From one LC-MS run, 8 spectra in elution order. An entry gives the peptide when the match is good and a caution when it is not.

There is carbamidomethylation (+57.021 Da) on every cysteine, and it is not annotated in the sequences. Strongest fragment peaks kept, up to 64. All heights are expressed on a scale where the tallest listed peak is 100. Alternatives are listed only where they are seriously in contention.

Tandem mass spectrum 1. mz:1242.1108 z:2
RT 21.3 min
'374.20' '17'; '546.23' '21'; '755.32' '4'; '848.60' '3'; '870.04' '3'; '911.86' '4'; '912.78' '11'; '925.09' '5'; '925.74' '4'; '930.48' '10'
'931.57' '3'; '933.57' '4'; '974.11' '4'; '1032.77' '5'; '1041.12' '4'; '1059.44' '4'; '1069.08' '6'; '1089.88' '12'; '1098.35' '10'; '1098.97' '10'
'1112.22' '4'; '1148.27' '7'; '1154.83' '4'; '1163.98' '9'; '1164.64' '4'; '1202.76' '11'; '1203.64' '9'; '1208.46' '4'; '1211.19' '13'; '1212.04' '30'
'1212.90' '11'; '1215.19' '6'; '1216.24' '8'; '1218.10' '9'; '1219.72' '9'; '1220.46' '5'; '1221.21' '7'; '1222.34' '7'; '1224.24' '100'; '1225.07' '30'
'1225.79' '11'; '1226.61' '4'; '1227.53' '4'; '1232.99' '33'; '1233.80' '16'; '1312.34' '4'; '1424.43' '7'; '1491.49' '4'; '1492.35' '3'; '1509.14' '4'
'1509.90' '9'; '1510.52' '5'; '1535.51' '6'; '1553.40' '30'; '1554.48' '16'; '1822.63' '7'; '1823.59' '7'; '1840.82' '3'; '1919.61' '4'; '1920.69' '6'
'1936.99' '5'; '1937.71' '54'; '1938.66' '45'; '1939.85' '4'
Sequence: GMVPSGASTGEHEAIELRDGDKAR, probability 0.90
Modifications: none
Intensity explained: 44%
Bonds covered: 9 of 23
Source protein: Enolase (eno, A0A2T5IN80)
Stretches of unproven order: G1-M2, P4-T9, G10-E11, H12-I15, L17-R18, G20-D21, K22-R24
Peak annotations: 374.20 y3+; 546.23 y5+; 930.48 y8+; 1059.44 y9+; 1509.90 y13+; 755.32 y13++; 848.60 y15++; 1098.97 y21++; 1148.27 y22++; 1424.43 b15+; 1553.40 b16+; 1822.63 b18+; 1937.71 b19+; 1225.79 y11-H2O+; 1936.99 y18-H2O+; 1535.51 b16-H2O+; 1920.69 b19-NH3+; 1232.99 precursor-H2O++; 931.57 y8+ iso1; 1554.48 b16+ iso1; 1823.59 b18+ iso1; 1938.66 b19+ iso1

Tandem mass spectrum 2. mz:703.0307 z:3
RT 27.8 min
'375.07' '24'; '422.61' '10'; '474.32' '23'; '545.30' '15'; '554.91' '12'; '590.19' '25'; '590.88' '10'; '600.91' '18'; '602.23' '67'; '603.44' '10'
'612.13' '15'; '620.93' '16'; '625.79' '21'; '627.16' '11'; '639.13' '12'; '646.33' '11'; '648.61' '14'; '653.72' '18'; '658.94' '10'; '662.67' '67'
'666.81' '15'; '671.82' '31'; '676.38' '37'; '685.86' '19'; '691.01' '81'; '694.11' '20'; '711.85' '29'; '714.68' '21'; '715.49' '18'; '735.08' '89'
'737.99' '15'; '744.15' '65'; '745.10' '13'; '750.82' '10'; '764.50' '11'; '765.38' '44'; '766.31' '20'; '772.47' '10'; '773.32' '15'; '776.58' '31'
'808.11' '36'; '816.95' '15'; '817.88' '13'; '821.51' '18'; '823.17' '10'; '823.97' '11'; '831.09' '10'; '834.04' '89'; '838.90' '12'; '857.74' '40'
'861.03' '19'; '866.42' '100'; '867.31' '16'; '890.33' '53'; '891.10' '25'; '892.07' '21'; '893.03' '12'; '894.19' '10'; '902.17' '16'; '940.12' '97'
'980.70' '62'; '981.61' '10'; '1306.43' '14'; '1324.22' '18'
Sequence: EVVLDEATAANKTYGAVAER, probability 0.99
Modifications: none
Intensity explained: 43%
Bonds covered: 15 of 19
Source protein: Putative spermidine/putrescine transport system substrate-binding protein (C8U37_11317, A0A2T5IIH0)
Stretches of unproven order: E1-V2, N11-K12, A18-R20
Peak annotations: 375.07 y3+; 474.32 y4+; 545.30 y5+; 602.23 y6+; 765.38 y7+; 866.42 y8+; 554.91 y10++; 590.19 y11++; 625.79 y12++; 676.38 y13++; 711.85 y14++; 776.58 y15++; 834.04 y16++; 890.33 y17++; 940.12 y18++; 627.16 y18+++; 671.82 b13++; 766.31 y7+ iso1; 867.31 y8+ iso1

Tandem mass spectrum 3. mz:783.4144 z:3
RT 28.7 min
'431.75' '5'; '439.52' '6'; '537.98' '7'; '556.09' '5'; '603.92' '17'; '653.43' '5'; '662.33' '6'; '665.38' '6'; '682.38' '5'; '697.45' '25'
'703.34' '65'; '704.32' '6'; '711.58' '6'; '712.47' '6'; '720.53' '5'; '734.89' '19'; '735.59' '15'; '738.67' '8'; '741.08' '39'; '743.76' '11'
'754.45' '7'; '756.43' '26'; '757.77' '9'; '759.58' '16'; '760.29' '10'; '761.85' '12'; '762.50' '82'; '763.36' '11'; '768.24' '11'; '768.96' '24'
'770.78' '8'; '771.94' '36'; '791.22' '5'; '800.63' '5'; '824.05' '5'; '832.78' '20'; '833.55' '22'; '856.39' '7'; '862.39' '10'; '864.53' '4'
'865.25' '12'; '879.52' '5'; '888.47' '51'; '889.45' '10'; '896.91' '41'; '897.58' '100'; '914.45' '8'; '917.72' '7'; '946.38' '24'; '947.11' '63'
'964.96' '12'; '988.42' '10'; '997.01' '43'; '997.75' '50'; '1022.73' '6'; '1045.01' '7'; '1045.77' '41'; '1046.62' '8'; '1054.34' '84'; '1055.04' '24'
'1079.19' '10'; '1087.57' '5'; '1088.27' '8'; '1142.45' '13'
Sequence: AGINTVQELTDKSEAEM(+15.99)IKVR, probability 0.99
Modifications: oxidation on M17
Intensity explained: 35%
Bonds covered: 12 of 20
Source protein: DNA-directed RNA polymerase subunit alpha (rpoA, A0A2T5IP77)
Stretches of unproven order: A1-G2, L9-D11, K12-E14, A15-E16, I18-V20
Peak annotations: 662.33 y5+; 862.39 y7+; 431.75 y7++; 603.92 y10++; 768.24 y13++; 832.78 y14++; 896.91 y15++; 946.38 y16++; 997.01 y17++; 1054.34 y18++; 703.34 y18+++; 741.08 y19+++; 1142.45 b11+; 743.76 b14++; 917.72 b17++; 1087.57 b20++; 964.96 b18-H2O++; 734.89 b14-H2O++ or y19-H2O+++

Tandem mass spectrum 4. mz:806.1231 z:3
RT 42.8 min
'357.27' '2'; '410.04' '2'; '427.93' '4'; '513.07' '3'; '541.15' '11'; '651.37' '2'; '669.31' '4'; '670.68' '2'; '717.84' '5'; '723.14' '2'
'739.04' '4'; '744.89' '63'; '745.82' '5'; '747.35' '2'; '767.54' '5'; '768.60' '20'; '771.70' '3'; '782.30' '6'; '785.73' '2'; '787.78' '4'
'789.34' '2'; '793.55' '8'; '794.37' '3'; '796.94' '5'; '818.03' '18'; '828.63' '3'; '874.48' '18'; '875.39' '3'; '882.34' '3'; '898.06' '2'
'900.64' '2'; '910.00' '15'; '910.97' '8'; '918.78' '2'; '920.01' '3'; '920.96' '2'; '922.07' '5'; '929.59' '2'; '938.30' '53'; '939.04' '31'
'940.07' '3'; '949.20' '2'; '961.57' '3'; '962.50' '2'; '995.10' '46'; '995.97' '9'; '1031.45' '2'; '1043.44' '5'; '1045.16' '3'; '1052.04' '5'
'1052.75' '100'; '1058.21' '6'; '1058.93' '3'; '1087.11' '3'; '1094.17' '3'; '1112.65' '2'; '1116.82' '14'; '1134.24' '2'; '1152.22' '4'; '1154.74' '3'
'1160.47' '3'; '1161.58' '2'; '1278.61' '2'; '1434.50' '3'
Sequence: IAKDLGALTVGVVTRPFTFEGPK, probability 0.90
Modifications: none
Intensity explained: 69%
Bonds covered: 12 of 22
Source protein: Cell division protein FtsZ (ftsZ, A0A2T5IR51)
Stretches of unproven order: G11-V12, V13-G21, P22-K23
Peak annotations: 1278.61 y11+; 1434.50 y13+; 717.84 y13++; 767.54 y14++; 818.03 y15++; 874.48 y16++; 910.00 y17++; 938.30 y18++; 995.10 y19++; 1052.75 y20++; 1116.82 y21++; 744.89 y21+++; 1152.22 y22++; 768.60 y22+++; 541.15 b5+; 669.31 b7+; 782.30 b8+; 1087.11 b21++; 410.04 b4-H2O+; 651.37 b7-H2O+

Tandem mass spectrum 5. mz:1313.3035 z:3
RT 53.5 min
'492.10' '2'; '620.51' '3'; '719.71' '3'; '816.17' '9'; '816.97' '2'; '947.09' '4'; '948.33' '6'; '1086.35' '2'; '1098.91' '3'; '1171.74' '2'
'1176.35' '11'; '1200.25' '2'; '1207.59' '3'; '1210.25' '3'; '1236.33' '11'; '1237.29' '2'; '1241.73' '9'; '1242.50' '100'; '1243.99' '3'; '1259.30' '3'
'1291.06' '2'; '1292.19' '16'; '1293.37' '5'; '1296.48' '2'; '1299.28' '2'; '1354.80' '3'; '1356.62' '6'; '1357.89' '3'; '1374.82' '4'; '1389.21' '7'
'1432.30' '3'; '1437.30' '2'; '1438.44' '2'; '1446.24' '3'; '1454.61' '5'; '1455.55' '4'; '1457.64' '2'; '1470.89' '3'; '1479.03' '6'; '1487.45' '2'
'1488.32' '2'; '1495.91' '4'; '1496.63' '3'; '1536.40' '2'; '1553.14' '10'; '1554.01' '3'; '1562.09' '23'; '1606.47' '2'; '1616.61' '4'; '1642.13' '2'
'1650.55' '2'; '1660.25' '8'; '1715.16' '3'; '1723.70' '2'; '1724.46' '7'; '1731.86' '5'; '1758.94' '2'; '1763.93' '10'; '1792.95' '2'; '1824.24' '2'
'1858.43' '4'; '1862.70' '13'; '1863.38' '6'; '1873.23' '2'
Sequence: TLPTPMMNIINGGSHADNSIDFQEFM(+15.99)IMPVGAPTFK, probability 0.55; else TLPTPMMNIINGGSHADNSIDFQEFMIM(+15.99)PVGAPTFK, probability 0.30
Source protein: Enolase (eno, A0A2T5IN80)
Peak annotations (top candidate): 620.51 y6+; 816.17 y8+; 1207.59 y11+; 1354.80 y12+; 1758.94 y15+; 1356.62 y25++; 1176.35 y32+++; 1862.70 y34++; 1562.09 b28++; 1236.33 y34-H2O+++ or y34-NH3+++; 1553.14 b28-H2O++ or b28-NH3++

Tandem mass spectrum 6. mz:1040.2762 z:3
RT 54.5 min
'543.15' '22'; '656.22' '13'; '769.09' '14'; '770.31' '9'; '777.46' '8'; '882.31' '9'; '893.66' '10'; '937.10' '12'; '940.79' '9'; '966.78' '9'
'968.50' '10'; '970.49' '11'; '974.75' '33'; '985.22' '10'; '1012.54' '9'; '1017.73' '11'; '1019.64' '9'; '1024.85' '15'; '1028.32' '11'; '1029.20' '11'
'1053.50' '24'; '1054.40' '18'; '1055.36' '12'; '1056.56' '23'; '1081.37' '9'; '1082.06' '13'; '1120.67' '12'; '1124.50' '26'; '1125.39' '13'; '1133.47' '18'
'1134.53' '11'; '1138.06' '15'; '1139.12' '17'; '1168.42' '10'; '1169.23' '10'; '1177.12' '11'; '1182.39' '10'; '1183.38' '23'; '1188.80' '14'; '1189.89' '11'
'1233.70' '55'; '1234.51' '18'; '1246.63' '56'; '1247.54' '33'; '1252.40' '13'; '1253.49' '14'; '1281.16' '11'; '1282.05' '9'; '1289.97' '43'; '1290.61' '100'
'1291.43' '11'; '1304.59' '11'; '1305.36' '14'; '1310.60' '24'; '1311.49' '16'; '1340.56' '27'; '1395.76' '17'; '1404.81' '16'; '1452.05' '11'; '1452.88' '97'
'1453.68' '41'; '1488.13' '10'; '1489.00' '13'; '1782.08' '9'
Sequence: VSLSIKDTLAGPWNAIAEKAPIGAVLTGVVK, probability 0.99
Modifications: none
Intensity explained: 34%
Bonds covered: 12 of 30
Source protein: SSU ribosomal protein S1P (C8U37_10772, A0A2T5ILJ9)
Stretches of unproven order: V1-I5, W13-A15, A17-K19, P21-K31
Peak annotations: 1053.50 y11+; 1124.50 y12+; 1452.88 y15+; 1017.73 y20++; 1081.37 y22++; 1138.06 y23++; 1188.80 y24++; 1246.63 y25++; 1310.60 y26++; 1028.32 b10+; 543.15 b11++; 1182.39 b12+; 777.46 b15++; 1252.40 b25++ or y13+; 1054.40 y11+ iso1; 1125.39 y12+ iso1; 1453.68 y15+ iso1

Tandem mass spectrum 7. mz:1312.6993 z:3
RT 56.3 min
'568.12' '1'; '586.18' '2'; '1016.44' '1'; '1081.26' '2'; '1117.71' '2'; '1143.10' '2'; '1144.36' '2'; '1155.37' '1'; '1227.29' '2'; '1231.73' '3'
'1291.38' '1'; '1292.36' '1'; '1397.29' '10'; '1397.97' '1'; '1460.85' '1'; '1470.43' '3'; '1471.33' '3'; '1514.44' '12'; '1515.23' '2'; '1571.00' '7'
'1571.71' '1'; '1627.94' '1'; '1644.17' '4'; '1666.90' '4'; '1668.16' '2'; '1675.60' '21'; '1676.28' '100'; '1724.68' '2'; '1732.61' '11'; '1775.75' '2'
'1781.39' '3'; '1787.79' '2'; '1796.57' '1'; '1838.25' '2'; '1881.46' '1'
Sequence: GSVTQIPILSM(+15.99)PEDDITHPIPDLTGYITEGQIILSR, probability 0.90
Modifications: oxidation on M11
Intensity explained: 71%
Bonds covered: 9 of 35
Source protein: V-type ATP synthase beta chain (atpB, A0A2T5IRH0)
Stretches of unproven order: G1-V3, T4-Q5, P7-I8, S10-M11, P12-I20, P21-Q31, L34-R36
Peak annotations: 1775.75 y16+; 1397.29 y25++; 1514.44 y27++; 1571.00 y28++; 1676.28 y30++; 1732.61 y31++; 1231.73 y33+++; 1668.16 b31++; 1781.39 b33++; 1666.90 y30-H2O++

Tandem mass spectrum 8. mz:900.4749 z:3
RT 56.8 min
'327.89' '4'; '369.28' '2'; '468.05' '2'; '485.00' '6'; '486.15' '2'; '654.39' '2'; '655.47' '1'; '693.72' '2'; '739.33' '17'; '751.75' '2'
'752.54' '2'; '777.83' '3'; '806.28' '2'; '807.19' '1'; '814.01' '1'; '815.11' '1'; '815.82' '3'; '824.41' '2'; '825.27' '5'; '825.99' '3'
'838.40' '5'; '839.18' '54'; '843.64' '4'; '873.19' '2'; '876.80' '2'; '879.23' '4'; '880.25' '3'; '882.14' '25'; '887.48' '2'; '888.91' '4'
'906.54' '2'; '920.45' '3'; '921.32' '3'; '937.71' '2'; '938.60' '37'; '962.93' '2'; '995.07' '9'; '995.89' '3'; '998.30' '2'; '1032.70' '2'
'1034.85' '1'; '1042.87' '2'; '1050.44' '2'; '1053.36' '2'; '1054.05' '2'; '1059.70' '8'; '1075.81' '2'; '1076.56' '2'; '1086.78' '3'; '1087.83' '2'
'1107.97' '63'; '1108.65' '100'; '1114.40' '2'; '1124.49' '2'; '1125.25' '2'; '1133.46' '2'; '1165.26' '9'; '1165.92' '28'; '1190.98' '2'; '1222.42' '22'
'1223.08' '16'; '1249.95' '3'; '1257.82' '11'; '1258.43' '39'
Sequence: ALANDPEILLM(+15.99)DEAFSALDPLIRR, probability 0.99
Modifications: oxidation on M11
Intensity explained: 59%
Bonds covered: 9 of 23
Source protein: Quaternary amine transport ATP-binding protein (C8U37_11058, A0A2T5IK07)
Stretches of unproven order: A1-L2, M11-E13, A14-R24
Peak annotations: 1258.43 y11+; 825.27 y14++; 938.60 y16++; 995.07 y17++; 1059.70 y18++; 1107.97 y19++; 739.33 y19+++; 1165.92 y20++; 1222.42 y21++; 1257.82 y22++; 839.18 y22+++; 485.00 b5+; 1050.44 b10+; 806.28 b8-H2O+; 882.14 y7+ or y15++; 486.15 b5+ iso1

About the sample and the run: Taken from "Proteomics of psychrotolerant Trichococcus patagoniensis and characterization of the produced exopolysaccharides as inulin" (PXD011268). Sample: Trichococcus patagoniensis. The study examines cold adaptation in the psychrotolerant bacterium Trichococcus patagoniensis, which grows best at 30 °C but can grow below 0 °C and produces exopolysaccharide in the cold. Proteomes of cells grown at 0 °C and 30 °C were compared in quadruplicate cultures. Each sample was split into 4 gel slices, and the exopolysaccharide was characterised. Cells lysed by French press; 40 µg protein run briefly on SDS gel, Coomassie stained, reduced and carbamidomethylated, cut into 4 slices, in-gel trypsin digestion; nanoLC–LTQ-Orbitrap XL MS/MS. Sample conditions: strain: DSM 18806T; material: cells; treatment: growth at 0 °C; extract: French press lysate, in-gel tryptic digest; fraction: gel slice c. Protein cleavage by trypsin. Frag. method: CID. The fragment scans are low resolution (about ±0.5 m/z).